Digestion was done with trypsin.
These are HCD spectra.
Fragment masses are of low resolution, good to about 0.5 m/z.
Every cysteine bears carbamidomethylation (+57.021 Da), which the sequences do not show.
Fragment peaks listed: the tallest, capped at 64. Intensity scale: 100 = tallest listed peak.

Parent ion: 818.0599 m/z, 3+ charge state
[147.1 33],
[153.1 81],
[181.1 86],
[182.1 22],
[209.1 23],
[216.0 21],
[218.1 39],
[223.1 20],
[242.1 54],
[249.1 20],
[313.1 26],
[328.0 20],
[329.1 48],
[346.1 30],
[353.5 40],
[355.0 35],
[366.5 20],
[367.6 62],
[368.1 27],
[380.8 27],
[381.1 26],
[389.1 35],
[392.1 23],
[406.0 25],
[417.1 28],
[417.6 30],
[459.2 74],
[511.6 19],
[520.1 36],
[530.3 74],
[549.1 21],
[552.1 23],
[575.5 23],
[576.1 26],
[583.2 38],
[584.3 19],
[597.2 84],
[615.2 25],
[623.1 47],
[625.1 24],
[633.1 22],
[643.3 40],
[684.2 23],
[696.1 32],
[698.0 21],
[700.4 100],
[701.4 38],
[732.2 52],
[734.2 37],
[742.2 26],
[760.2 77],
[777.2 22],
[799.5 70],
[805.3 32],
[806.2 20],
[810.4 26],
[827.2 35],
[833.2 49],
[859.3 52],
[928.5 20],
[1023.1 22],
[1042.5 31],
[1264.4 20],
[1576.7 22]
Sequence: unassigned